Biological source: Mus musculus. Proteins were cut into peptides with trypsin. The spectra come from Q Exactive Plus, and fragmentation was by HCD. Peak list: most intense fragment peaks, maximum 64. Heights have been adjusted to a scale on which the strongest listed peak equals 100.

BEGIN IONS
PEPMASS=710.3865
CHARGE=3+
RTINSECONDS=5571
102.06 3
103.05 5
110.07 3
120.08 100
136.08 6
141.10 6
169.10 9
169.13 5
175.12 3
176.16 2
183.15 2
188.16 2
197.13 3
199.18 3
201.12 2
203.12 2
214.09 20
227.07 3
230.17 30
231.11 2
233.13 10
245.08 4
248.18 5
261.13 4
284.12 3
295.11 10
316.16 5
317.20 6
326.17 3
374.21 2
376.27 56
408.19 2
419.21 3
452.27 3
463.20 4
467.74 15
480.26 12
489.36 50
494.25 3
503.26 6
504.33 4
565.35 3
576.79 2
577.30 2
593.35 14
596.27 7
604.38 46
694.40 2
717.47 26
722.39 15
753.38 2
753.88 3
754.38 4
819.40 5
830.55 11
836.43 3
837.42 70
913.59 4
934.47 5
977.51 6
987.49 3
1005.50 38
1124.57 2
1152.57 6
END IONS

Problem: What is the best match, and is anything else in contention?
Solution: {"[+229.1629]-SYLEN[+0.9840]PAFM[+15.9949]LLDLK[+229.1629]": "high, 99%"}

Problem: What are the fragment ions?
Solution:
mz,ion
376.27,y1
489.36,y2
604.38,y3
717.47,y4
830.55,y5
317.20,b1
480.26,b2
593.35,b3
722.39,b4
837.42,b5
934.47,b6
1005.50,b7
1152.57,b8
913.59,y6-CH4SO
819.40,b5-H2O
987.49,b7-H2O
452.27,a2
565.35,a3
694.40,a4
977.51,a7
141.10,int. PA-CO
169.10,int. PA
227.07,int. EN[+0.9840]-H2O
233.13,int. M[+15.9949]L-CO
245.08,int. EN[+0.9840]
261.13,int. M[+15.9949]L
284.12,int. N[+0.9840]PA
295.11,int. FM[+15.9949]
316.16,int. PAF
374.21,int. M[+15.9949]LL
408.19,int. FM[+15.9949]L
463.20,int. PAFM[+15.9949]
102.06,immonium E
120.08,immonium F
136.08,immonium Y
230.17,intact tag

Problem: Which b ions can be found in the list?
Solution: b1, b2, b3, b4, b5, b6, b7 and b8.

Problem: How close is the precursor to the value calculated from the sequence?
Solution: -7.3 ppm, based on a calculated m/z of 710.3917.